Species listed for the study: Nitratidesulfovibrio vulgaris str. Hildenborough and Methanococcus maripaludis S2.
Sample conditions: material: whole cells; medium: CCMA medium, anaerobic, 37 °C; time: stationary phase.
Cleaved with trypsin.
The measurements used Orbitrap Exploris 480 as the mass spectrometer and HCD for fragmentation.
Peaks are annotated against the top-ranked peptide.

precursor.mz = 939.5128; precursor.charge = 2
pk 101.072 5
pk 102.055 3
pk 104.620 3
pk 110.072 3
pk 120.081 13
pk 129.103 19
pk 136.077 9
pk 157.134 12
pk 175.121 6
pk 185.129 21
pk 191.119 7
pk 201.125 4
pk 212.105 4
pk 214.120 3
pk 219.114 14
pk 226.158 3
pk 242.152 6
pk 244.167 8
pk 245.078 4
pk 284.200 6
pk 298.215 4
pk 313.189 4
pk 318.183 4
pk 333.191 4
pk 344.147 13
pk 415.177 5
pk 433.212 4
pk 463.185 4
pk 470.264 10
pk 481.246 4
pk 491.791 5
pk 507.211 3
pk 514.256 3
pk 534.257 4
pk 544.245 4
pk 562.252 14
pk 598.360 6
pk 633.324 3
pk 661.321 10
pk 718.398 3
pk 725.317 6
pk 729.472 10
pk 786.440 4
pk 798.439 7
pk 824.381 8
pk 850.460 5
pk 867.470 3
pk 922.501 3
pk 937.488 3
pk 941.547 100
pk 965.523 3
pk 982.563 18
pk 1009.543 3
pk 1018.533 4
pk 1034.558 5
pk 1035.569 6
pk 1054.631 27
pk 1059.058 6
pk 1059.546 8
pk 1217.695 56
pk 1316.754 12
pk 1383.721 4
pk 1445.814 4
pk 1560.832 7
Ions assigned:
175.121: y1 +R
333.191: y3 +AS
729.472: y7
941.547: y9 +PD
1054.631: y10 +I
1217.695: y11 +Y
1316.754: y12 +V
1445.814: y13 +E
1560.832: y14 +D
219.114: b2 +AF
318.183: b3 +V
433.212: b4 +D
562.252: b5 +E
661.321: b6 +V
824.381: b7 +Y
598.360: y6-H2O
544.245: b5-H2O
191.119: a2
534.257: a5
633.324: a6
157.134: int LA-CO
185.129: int LA
242.152: int AVA
245.078: int DE
284.200: int LAV
298.215: int LLA
344.147: int VDE
507.211: int DEVY
102.055: imm E
120.081: imm F
136.077: imm Y
Peptide call: AFVDEVYIPDLLAVASR
Estimated confidence: 0.99
Modifications: none; Elemental formula: C87H136N20O26; Share of listed intensity explained: 69%; Source protein: Periplasmic [NiFe] hydrogenase large subunit (hynA-1, Q72AS0); Taxon: Nitratidesulfovibrio vulgaris; Order not fixed by the main ion series: A1-F2, P9-D10, L11-V14, A15-S16